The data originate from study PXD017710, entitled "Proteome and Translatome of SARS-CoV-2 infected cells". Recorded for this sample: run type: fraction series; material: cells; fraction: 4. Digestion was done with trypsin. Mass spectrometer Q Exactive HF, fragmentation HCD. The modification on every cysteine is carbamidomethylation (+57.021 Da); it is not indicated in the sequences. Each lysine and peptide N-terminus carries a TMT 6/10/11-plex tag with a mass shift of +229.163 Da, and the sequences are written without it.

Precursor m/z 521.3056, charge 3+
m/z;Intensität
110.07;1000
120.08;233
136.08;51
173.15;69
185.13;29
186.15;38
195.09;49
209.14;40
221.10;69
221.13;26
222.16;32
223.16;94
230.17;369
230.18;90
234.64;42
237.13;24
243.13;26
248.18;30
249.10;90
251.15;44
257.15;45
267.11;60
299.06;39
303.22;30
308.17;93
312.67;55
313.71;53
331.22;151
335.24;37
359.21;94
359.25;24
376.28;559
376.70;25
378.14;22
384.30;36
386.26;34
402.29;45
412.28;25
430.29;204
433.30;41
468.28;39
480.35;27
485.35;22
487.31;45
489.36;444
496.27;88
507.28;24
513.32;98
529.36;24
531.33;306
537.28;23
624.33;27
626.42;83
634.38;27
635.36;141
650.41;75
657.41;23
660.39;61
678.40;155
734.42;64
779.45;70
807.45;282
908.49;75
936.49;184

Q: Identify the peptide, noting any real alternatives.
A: TVTFEEHIK (high, 99%)

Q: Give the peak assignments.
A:
110.07	H immonium
120.08	F immonium
223.16	int HI-CO
230.17	intact tag
249.10	int EH-H2O
251.15	int HI
267.11	int EH
303.22	a1
313.71	y3++
331.22	b1
359.25	y1-NH3
376.28	y1
402.29	a2
412.28	b2-H2O
430.29	b2
489.36	y2
513.32	b3-H2O
531.33	b3
537.28	b7++
626.42	y3
650.41	a4
660.39	b4-H2O
678.40	b4
779.45	a5
807.45	b5
908.49	a6
936.49	b6

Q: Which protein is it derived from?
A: Inositol 1,4,5-trisphosphate-gated calcium channel ITPR1 (ITPR1, Q14643), residues 2633 to 2641.